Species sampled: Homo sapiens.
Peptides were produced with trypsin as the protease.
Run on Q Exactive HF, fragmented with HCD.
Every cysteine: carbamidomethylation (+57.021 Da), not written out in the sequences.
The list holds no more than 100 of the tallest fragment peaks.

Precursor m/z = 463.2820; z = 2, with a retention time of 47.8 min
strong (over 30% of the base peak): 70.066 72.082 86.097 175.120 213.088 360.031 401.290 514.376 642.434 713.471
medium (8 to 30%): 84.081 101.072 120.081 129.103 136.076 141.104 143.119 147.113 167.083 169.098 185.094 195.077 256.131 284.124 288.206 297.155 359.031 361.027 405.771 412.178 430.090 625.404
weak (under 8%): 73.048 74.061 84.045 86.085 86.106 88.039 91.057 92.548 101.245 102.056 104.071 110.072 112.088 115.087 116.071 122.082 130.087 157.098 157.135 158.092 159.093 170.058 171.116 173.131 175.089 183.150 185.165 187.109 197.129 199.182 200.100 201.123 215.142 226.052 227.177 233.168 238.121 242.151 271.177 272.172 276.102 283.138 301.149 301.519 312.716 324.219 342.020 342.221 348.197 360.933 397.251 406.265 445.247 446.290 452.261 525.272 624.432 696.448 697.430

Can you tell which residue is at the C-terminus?
Arginine [R].

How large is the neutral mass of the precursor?
Using (m/z − 1.00728) × 2, the mass is 924.549 Da.

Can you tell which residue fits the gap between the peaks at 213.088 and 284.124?
The separation is 71.036, consistent with alanine (A) at residue mass 71.037.

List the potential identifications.
1. [+27.9949]-SPAQILLR - 90%

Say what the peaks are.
{"Imm-P": 70.066, "Imm-L/I": 86.097, "b2": 213.088, "y4": 514.376, "y5": 642.434, "y1": 175.120, "y3": 401.290, "y6": 713.471, "b3": 284.124, "y2": 288.206, "a2": 185.094, "b2-H2O": 195.077, "Imm-Q": 101.072, "internal PA-CO": 141.104, "y7++": 405.771, "internal PA": 169.098, "y5-NH3": 625.404, "a3": 256.131, "Imm-Q-NH3": 84.045, "y6-NH3": 696.448, "internal IL": 227.177, "internal IL-CO": 199.182, "y7-NH3++": 397.251, "a1": 88.039, "Imm-R-NH3": 112.088, "y2-NH3": 271.177, "b5": 525.272, "y1-NH3": 158.092, "internal QI": 242.151}

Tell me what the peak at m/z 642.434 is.
For m/z 642.434, the assignment is y5: the last 5 residues (QILLR), charge 1+.

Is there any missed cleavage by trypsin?
There are none.

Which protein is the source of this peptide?
Aldo-keto reductase family 1 member A1 (AKR1A1, P14550), residues 244 to 251; number of other genes with the same peptide: 1.

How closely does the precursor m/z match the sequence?
Theory gives m/z 463.2769; the error is then +11.0 ppm.